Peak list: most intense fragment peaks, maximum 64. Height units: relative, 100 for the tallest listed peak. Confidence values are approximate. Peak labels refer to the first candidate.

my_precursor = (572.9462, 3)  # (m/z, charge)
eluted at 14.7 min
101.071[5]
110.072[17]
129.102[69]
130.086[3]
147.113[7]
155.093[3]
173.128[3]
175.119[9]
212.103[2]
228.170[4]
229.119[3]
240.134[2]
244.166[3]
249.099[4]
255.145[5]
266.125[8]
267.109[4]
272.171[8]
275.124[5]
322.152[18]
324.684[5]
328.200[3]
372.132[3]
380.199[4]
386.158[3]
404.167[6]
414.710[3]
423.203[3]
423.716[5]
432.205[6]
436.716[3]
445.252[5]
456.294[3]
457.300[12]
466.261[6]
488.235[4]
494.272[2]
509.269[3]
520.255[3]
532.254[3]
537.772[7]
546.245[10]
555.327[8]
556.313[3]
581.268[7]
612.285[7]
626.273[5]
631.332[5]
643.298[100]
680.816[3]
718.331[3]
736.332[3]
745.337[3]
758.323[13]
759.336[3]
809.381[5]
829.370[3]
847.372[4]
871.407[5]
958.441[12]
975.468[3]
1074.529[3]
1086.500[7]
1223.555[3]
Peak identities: y1 +R 175.119, y2 +P 272.171, y3 +C[+57.0215] 432.205, y4 +N 546.245, y5 +P 643.298, y5^2+ 322.152, y6 +D 758.323, y7 +L 871.407, y8 +S 958.441, y9 +Q 1086.500, y10 +H 1223.555, y10^2+ 612.285, y11^2+ +H 680.816, y12^2+ +E 745.337, y13^2+ +K 809.381, b2 +VK 228.170, b4 +EH 494.272, b5 +H 631.332, b6^2+ +Q 380.199, b7^2+ +S 423.716, b9 +LD 1074.529, b9^2+ 537.772, y2-17 255.145, y5-17 626.273, y12-18^2+ 736.332, b7-18^2+ 414.710, PN internal 212.103, LD internal 229.119, EH-18 internal 249.099, HQ internal 266.125, EH internal 267.109, HH internal 275.124, PNC[+57.0215] internal 372.132, EHH-18 internal 386.158, EHH internal 404.167, imm(Q) 101.071, imm(H) 110.072
Leading candidate: VKEHHQSLDPNC[+57.0215]PR
Reliability: near certain
Calculated mass: 1715.8162 Da | Precursor error: +0.3 ppm | Stretches of unproven order: none

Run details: The sample was sourced from Homo sapiens. The protease used was trypsin. Ions fragmented via HCD.